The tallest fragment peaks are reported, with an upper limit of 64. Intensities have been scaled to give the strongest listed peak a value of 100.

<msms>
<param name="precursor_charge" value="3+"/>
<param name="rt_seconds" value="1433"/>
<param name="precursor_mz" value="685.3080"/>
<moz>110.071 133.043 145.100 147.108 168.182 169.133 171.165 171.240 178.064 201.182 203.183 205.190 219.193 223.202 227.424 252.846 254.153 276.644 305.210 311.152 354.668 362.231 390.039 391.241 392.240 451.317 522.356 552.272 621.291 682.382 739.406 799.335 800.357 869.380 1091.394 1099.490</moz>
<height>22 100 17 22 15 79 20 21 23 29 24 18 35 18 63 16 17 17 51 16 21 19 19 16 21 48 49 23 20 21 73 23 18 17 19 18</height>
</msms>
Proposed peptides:
1) [+304.2054]-SC[+57.0215]C[+57.0215]SC[+57.0215]C[+57.0215]PVGC[+57.0215]AK[+304.2054]	almost certain
Mods: an iTRAQ 8-plex tag on the N-terminus, carbamidomethylation on C2, carbamidomethylation on C3, carbamidomethylation on C5, carbamidomethylation on C6, carbamidomethylation on C10 and an iTRAQ 8-plex tag on K12 | Calculated mass: 2052.9133 Da | Precursor mass error: -5.4 ppm | Explained intensity: 39% | Bond coverage: 7 of 11 | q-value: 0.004 | Neutral mass: 2052.902 Da | Stretches of unproven order: C3-S4, C5-V8
Peak labels: 133.043 = imm. C(cam), 305.210 = cleaved tag, 392.240 = b1, 451.317 = y1, 522.356 = y2, 552.272 = b2, 682.382 = y3, 739.406 = y4, 799.335 = b4

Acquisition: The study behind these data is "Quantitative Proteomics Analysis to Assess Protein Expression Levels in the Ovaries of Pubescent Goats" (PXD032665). Source species: Capra hircus. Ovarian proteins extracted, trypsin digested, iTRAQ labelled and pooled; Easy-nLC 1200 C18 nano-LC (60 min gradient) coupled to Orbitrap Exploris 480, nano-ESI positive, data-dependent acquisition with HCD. Sample details: strain: Anhui white goat; material: ovary; itraq mix: prepubertal and pubertal ovaries. Digestion of the proteins employed trypsin.